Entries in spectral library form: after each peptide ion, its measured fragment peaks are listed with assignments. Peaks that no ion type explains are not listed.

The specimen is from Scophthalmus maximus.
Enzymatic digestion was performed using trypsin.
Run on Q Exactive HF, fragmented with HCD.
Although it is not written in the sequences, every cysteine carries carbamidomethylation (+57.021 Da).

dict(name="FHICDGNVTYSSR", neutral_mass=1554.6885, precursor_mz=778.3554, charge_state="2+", Mz=[285.1344, 1271.5688, 1158.4854, 398.2186, 704.8180, 883.4293, 257.1400, 998.4572, 175.1190, 110.0711, 262.1510, 613.2987, 769.8500, 223.1549, 769.3564, 673.2833, 251.1510, 512.2491, 349.1859, 712.3639, 136.0758, 120.0808, 558.2524, 844.3508, 214.1190, 1141.4622], abundance=[100.0, 74.2, 66.6, 32.4, 31.3, 20.2, 17.5, 16.4, 12.4, 10.1, 9.7, 7.5, 7.3, 6.3, 5.6, 4.9, 4.6, 4.2, 4.1, 4.0, 3.7, 3.1, 2.9, 2.8, 2.7, 2.7], ion=["b2", "y11", "y10", "b3", "y12^2", "y8", "a2", "y9", "y1", "H immonium", "y2", "y5", "precursor-NH3^2", "internal-HI-CO", "precursor-H2O^2", "b5", "internal-HI", "y4", "y3", "y6", "Y immonium", "F immonium", "b4", "b7", "internal-NV", "y10-NH3"])
Certainty: 0.99

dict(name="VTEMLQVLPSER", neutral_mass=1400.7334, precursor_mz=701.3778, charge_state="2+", Mz=[828.4575, 488.2464, 601.3287, 941.5391, 312.1558, 1072.5825, 330.1666, 183.1127, 201.1237, 173.1287, 362.1376, 175.1187, 461.2066, 231.0967, 228.1352, 574.2950, 475.2215, 200.1393, 261.0912], abundance=[100.0, 98.0, 70.5, 56.1, 38.9, 27.1, 26.9, 25.4, 23.2, 22.7, 18.5, 15.4, 13.1, 11.2, 9.9, 9.4, 9.3, 8.9, 8.7], ion=["y7", "y4", "y5", "y8", "b3-H2O", "y9", "b3", "b2-H2O", "b2", "a2", "internal-TEM", "y1", "b4", "internal-TE", "internal-QV", "b5", "internal-TEML", "internal-QV-CO", "internal-EM"])
Certainty: 0.99

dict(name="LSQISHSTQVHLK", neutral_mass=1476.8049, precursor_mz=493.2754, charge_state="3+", Mz=[682.8679, 630.8400, 201.1230, 812.4684, 173.1284, 110.0712, 183.1127, 1036.5537, 518.7804, 575.3244, 639.3537, 129.1023, 674.3591, 147.1129, 673.8652, 260.1968, 949.5188, 475.2679, 397.2572, 725.4385, 329.1822, 609.8137, 130.0860], abundance=[100.0, 35.1, 33.8, 30.5, 30.4, 28.6, 26.8, 20.7, 20.3, 20.1, 19.6, 18.8, 16.7, 16.0, 15.6, 13.0, 11.5, 11.0, 9.7, 8.5, 8.4, 7.6, 6.7], ion=["y12^2", "y11-NH3^2", "b2", "y7", "a2", "H immonium", "b2-H2O", "y9", "y9^2", "y10^2", "y11^2", "y1-H2O", "y12-NH3^2", "y1", "y12-H2O^2", "y2", "y8", "y8^2", "y3", "y6", "b3", "b11^2", "y1-NH3"])
Certainty: 0.99

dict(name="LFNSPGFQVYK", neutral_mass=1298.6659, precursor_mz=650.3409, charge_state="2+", Mz=[838.4461, 120.0808, 233.1649, 1039.5204, 129.1022, 261.1596, 925.4774, 136.0755, 147.1126, 130.0865, 1022.4951, 419.7280, 375.2028, 228.1347, 310.1762, 262.1184, 202.0838, 891.4398, 537.3046, 741.3987, 907.4607, 745.3700, 200.1410, 174.0881], abundance=[100.0, 93.6, 88.9, 77.1, 56.3, 47.9, 36.9, 30.4, 29.4, 20.2, 20.1, 17.3, 16.6, 16.5, 14.7, 14.6, 12.6, 11.5, 10.9, 10.4, 9.8, 9.7, 7.6, 7.6], ion=["y7", "F immonium", "a2", "y9", "y1-H2O", "b2", "y8", "Y immonium", "y1", "y1-NH3", "y9-NH3", "y7^2", "b3", "internal-QV", "y2", "internal-FN", "internal-NS", "b8", "y4", "y6", "y8-H2O", "b7-H2O", "internal-QV-CO", "internal-NS-CO"])
Certainty: 0.99

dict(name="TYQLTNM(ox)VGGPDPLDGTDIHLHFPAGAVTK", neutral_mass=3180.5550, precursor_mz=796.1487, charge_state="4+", Mz=[944.9961, 630.3365, 839.9350, 1108.0653, 782.4238, 237.1244, 213.0876, 643.3774, 1051.0266, 265.1180, 868.3949, 1079.5461, 136.0757, 110.0714, 927.5023, 739.0370, 393.1795, 721.3552, 896.4784, 790.4337, 120.0808, 645.8738, 967.4656, 326.1707, 1563.8063, 129.1025, 147.1132, 831.4070, 1040.5807, 1002.4944, 703.3474, 327.1300, 185.0927, 701.0269, 270.1079], abundance=[100.0, 39.3, 37.4, 33.8, 30.5, 28.0, 25.8, 18.7, 17.9, 16.5, 14.9, 13.7, 13.6, 12.2, 11.9, 11.8, 11.6, 11.4, 11.2, 11.0, 10.9, 10.5, 10.0, 9.6, 9.3, 9.2, 8.6, 8.6, 8.6, 8.4, 8.2, 8.0, 7.5, 7.4, 6.6], ion=["y18^2", "y18^3", "y16^2", "y22^2", "y15^2", "a2", "internal-PD", "y7", "y20^2", "b2", "b7", "y21^2", "Y immonium", "H immonium", "y9", "y22^3", "b3", "b6", "y17^2", "y8", "F immonium", "y12^2", "b8", "internal-DPL", "y15", "y1-H2O", "y1", "y16-NH3^2", "y10", "y19^2", "b6-H2O", "internal-GGPD", "internal-PD-CO", "y20^3", "internal-GPD"])
Certainty: 0.99

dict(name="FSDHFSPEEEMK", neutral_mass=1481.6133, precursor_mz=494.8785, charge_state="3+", Mz=[120.0808, 129.1021, 147.1129, 110.0713, 130.0869, 668.2805, 487.1947, 381.6726, 278.1543, 340.1277, 849.3687, 536.2397, 996.4402, 389.1879, 207.1138, 665.2780, 647.2752, 567.2508, 721.3010], abundance=[100.0, 36.1, 23.4, 13.0, 9.9, 9.4, 9.2, 8.9, 8.6, 8.3, 8.2, 7.9, 7.0, 6.5, 6.3, 5.1, 4.9, 4.2, 3.9], ion=["F immonium", "y1-H2O", "y1", "H immonium", "y1-NH3", "y11^2", "b4", "y6^2", "y2", "internal-SDH", "y7", "y4", "y8", "y3-H2O", "a2", "y5", "y5-H2O", "y9^2", "b6"])
Certainty: 0.99